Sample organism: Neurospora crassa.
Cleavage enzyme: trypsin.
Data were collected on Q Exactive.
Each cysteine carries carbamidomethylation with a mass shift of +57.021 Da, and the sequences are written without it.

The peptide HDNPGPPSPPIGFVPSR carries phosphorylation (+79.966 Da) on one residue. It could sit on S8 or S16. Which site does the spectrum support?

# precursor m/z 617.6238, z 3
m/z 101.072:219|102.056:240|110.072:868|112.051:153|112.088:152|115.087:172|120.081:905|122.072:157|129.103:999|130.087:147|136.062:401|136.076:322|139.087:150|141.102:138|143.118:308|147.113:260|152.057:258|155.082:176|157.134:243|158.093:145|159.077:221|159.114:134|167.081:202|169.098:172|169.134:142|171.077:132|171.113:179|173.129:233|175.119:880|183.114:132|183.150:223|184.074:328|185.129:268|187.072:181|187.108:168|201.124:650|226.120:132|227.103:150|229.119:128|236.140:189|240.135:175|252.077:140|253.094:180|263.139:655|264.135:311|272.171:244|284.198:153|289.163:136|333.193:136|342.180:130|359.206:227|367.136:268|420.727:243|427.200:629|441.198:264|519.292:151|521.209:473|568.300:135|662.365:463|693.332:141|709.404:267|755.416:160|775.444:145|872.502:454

The site is S8: HDNPGPPS[Phospho]PPIGFVPSR. y3 at 359.206, y6 at 662.365 and y8 at 872.502 can be explained by S8 but not by S16.

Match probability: 99%
Ion assignments: {"y1 +R": 175.119, "y3 +PS": 359.206, "y6 +GFV": 662.365, "y7 +I": 775.444, "y8 +P": 872.502, "b2 +HD": 253.094, "b3 +N": 367.136, "b3++": 184.074, "b5 +PG": 521.209, "y1-NH3": 158.093, "y3-NH3": 342.180, "b9-H3PO4++": 441.198, "imm(H)": 110.072, "imm(R-NH3)": 112.088, "imm(F)": 120.081}